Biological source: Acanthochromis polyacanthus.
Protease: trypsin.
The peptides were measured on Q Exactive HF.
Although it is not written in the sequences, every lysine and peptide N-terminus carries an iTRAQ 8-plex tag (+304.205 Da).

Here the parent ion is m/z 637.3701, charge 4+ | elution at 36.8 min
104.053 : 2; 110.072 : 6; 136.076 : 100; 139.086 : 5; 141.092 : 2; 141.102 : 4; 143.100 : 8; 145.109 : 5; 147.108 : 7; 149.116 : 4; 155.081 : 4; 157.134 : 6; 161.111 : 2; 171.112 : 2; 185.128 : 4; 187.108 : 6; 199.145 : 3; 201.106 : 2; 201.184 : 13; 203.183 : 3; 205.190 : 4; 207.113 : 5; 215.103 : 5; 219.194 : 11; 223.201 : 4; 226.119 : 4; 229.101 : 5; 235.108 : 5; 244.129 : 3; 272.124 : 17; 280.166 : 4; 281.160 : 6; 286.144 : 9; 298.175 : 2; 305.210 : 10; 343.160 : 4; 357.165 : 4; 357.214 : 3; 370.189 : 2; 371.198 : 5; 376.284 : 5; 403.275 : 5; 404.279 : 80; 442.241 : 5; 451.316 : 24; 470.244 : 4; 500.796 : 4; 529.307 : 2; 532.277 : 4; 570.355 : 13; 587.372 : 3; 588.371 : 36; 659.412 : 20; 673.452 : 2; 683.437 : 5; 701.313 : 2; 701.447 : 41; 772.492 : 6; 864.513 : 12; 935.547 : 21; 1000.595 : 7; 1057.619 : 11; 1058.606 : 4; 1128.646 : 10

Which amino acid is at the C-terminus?
K = lysine.

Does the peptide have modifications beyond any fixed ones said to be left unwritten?
No modification to report.

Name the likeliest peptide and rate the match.
- VPSIYAIGDVVAGPMLAHK (prob. 0.99)

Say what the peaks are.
{"y1 +K": 451.316, "y3 +AH": 659.412, "y4 +L": 772.492, "y6 +PM": 1000.595, "y6++": 500.796, "y7 +G": 1057.619, "y7++": 529.307, "y8 +A": 1128.646, "b1 +V": 404.279, "b4 +PSI": 701.447, "b5 +Y": 864.513, "b6 +A": 935.547, "b3-H2O": 570.355, "b4-H2O": 683.437, "a1": 376.284, "a4": 673.452, "internal GP": 155.081, "internal AI-CO": 157.134, "internal IG": 171.112, "internal AI": 185.128, "internal DV-CO": 187.108, "internal VV": 199.145, "internal PM-CO": 201.106, "internal YA-CO": 207.113, "internal DV": 215.103, "internal AGP": 226.119, "internal PM": 229.101, "internal YA": 235.108, "internal GDV": 272.124, "internal PSI-H2O": 280.166, "internal PSI": 298.175, "internal PSIYA": 532.277, "immonium M": 104.053, "immonium H": 110.072, "immonium Y": 136.076, "cleaved tag": 305.210}

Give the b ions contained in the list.
b1, b4, b5 and b6.

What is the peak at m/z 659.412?
Peak m/z 659.412 -> y3: the last 3 residues (AHK), charge 1+.

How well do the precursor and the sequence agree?
Computed m/z 637.3711, giving -1.5 ppm error.